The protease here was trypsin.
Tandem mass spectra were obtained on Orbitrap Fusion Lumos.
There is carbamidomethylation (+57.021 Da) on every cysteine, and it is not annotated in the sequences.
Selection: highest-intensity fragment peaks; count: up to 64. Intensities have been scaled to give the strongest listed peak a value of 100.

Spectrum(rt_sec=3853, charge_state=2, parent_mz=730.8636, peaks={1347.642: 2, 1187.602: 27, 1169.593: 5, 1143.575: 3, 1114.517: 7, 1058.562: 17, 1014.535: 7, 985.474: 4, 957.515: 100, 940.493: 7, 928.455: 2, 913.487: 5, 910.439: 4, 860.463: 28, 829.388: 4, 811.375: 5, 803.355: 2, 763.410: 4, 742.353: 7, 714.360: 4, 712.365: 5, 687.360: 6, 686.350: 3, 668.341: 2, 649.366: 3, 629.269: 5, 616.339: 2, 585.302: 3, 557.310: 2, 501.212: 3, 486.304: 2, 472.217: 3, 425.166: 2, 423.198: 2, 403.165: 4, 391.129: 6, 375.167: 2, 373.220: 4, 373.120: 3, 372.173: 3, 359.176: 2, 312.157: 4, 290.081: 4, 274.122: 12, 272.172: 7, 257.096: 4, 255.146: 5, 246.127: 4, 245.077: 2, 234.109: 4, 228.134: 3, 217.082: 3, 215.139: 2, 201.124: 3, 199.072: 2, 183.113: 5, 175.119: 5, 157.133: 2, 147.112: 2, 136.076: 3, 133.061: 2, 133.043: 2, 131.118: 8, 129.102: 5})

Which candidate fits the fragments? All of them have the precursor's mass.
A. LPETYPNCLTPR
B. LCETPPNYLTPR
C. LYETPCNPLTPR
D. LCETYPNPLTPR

B. Count the b and y ions that match: 5 for A, 13 for B, 5 for C and 10 for D.

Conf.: almost certain
What each peak is: 175.12: y1; 272.17: y2; 373.22: y3; 486.30: y4; 649.37: y5; 763.41: y6; 860.46: y7; 957.52: y8; 1058.56: y9; 1187.60: y10; 1347.64: y11; 274.12: b2; 403.17: b3; 255.15: y2-NH3; 940.49: y8-NH3; 1169.59: y10-H2O; 585.30: y10-H2O++; 246.13: a2; 375.17: a3; 215.14: int LT; 290.08: int CE; 373.12: int CET-H2O; 391.13: int CET; 472.22: int PPNY; 686.35: int PPNYLT; 133.04: C(cam) immonium; 136.08: Y immonium